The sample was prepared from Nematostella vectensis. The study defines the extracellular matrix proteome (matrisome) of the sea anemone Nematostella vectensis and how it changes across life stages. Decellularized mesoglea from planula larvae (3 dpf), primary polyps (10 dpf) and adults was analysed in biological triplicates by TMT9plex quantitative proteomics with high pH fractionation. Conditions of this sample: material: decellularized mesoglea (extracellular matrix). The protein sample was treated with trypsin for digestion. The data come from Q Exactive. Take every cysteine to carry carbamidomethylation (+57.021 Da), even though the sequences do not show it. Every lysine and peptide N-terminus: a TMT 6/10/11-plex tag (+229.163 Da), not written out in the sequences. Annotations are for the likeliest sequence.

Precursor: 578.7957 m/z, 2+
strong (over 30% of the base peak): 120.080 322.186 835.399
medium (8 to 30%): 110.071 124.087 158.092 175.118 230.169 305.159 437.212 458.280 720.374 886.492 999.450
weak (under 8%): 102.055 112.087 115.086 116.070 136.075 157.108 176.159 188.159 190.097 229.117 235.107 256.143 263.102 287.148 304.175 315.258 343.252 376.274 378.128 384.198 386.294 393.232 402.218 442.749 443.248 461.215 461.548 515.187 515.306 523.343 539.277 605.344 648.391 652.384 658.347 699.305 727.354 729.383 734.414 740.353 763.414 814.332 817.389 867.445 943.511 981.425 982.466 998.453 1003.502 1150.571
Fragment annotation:
m/z 175.118: y1 +R
m/z 322.186: y2 +F
m/z 437.212: y3 +D
m/z 699.305: y5 +FD
m/z 814.332: y6 +D
m/z 343.252: b1 +I
m/z 458.280: b2 +D
m/z 605.344: b3 +F
m/z 720.374: b4 +D
m/z 835.399: b5 +D
m/z 982.466: b6 +F
m/z 157.108: y1-H2O
m/z 158.092: y1-NH3
m/z 304.175: y2-H2O
m/z 305.159: y2-NH3
m/z 817.389: b5-H2O
m/z 315.258: a1
m/z 235.107: internal DF-CO
m/z 263.102: internal DF
m/z 378.128: internal DFD
m/z 112.087: imm(R-NH3)
m/z 120.080: imm(F)
m/z 230.169: tag ion
Peptide call: IDFDDFR - 0.99
Molecular formula: C50[13C]4H78N11[15N]O16 | Calculated monoisotopic mass: 1155.5763 Da | Explained intensity: 68% | Bonds covered: 6 of 6 | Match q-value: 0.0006 | Protein match: GDP-fucose protein O-fucosyltransferase 1 (NEMVEDRAFT_v1g124761, A7SNE9) | Location: 135-141 | Protein's organism: Nematostella vectensis | Precursor neutral mass: 1155.577 Da